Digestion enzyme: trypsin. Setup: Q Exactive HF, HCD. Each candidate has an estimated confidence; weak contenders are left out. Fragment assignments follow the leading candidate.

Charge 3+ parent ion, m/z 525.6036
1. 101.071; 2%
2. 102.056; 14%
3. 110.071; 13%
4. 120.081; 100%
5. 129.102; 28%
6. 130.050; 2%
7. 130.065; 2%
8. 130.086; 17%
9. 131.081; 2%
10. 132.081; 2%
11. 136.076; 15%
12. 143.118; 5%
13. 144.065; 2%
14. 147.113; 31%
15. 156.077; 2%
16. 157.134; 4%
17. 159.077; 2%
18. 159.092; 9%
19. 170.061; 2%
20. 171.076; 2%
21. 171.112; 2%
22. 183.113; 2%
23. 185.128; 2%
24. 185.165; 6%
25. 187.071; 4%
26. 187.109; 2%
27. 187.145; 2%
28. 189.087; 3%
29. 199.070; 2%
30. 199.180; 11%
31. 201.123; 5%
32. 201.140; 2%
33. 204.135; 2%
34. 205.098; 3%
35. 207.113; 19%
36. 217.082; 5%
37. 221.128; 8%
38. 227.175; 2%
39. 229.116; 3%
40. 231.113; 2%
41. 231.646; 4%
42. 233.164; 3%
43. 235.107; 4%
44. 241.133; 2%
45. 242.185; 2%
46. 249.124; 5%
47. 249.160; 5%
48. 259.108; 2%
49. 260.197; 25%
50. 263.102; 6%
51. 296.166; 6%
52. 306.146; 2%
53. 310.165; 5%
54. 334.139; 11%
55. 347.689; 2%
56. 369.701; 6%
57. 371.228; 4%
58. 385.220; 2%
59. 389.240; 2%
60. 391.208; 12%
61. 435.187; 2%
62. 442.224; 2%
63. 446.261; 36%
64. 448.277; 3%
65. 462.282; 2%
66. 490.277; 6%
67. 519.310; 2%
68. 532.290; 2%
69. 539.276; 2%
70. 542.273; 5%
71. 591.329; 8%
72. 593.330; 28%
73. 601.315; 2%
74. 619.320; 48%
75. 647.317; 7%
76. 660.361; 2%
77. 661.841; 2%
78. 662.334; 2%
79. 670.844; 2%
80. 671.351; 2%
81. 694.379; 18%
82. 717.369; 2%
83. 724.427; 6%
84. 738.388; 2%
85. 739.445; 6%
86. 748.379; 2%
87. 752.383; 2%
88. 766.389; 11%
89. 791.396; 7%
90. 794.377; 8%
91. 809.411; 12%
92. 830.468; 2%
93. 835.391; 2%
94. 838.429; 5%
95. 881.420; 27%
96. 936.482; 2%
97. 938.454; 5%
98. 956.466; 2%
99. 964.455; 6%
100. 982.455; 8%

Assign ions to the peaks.
102.056 = Imm-E, 120.081 = Imm-F, 129.102 = y1-18, 130.086 = y1-17, 147.113 = y1, 159.077 = internal-GE-28, 187.071 = internal-GE, 189.087 = internal-DT-28, 199.070 = internal-DT-18, 201.123 = internal-VE-28, 205.098 = internal-FG, 207.113 = a2, 217.082 = internal-DT, 221.128 = internal-TF-28, 229.116 = internal-VE, 231.113 = internal-TF-18, 235.107 = b2, 242.185 = y2-18, 249.124 = internal-TF, 260.197 = y2, 263.102 = internal-FD, 306.146 = internal-TFG, 310.165 = b5^2, 334.139 = internal-FGE, 347.689 = y6^2, 371.228 = y3-18, 385.220 = internal-RVE, 389.240 = y3, 391.208 = b3, 435.187 = internal-TFGE, 446.261 = y4, 462.282 = a4, 490.277 = b4, 532.290 = internal-FRVE, 591.329 = a5, 593.330 = y5, 601.315 = b5-18, 619.320 = b5, 661.841 = y11-18^2, 662.334 = y11-17^2, 670.844 = y11^2, 671.351 = y11^2+i, 694.379 = y6, 748.379 = b6-18, 766.389 = b6, 791.396 = y7-18, 809.411 = y7, 881.420 = b7, 938.454 = y8-18, 956.466 = y8, 964.455 = b8-18, 982.455 = b8

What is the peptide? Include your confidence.
1. SFRVEFDTFGELK - secure

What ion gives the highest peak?
The signal at m/z 120.081 is annotated Imm-F: the immonium ion of phenylalanine.